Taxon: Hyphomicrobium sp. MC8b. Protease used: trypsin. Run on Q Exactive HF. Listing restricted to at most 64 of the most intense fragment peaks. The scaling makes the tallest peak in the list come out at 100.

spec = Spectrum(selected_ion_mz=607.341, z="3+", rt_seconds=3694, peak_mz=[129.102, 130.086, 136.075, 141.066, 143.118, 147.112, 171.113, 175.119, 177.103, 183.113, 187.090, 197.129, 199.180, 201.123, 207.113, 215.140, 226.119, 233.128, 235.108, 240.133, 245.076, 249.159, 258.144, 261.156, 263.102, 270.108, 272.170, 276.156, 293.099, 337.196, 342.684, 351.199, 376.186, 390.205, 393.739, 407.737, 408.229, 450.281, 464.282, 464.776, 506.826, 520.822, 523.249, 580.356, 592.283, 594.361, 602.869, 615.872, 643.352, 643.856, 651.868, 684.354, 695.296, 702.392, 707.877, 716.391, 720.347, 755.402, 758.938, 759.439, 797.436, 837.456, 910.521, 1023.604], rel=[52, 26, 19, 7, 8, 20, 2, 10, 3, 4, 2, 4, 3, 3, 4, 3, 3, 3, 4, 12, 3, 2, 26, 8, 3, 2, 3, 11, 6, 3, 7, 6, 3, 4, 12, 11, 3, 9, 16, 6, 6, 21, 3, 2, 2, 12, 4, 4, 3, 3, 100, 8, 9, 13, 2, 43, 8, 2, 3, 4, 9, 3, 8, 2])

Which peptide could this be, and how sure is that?
RRPYQIILFDEIEK (near certain, 99%)

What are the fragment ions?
[(147.11, "y1"), (276.16, "y2"), (351.20, "b5^2"), (407.74, "b6^2"), (464.28, "b7^2"), (520.82, "b8^2"), (594.36, "b9^2"), (651.87, "b10^2"), (716.39, "b11^2"), (837.46, "b13^2"), (129.10, "y1-H2O"), (130.09, "y1-NH3"), (258.14, "y2-H2O"), (684.35, "b5-NH3"), (342.68, "b5-NH3^2"), (797.44, "b6-NH3"), (910.52, "b7-NH3"), (1023.60, "b8-NH3"), (643.35, "b10-NH3^2"), (707.88, "b11-NH3^2"), (235.11, "internal FD-CO"), (245.08, "internal DE"), (263.10, "internal FD"), (376.19, "internal LFD"), (136.08, "imm Y"), (643.86, "b10-NH3^2 isotope")]

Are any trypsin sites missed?
Missed sites: 1, after R1.

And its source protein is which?
Chaperone protein ClpB (clpB, A0A1I7NUB9, Hyphomicrobium facile), residues 668 to 681.

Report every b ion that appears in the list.
b5, b6, b7, b8, b9, b10, b11 and b13.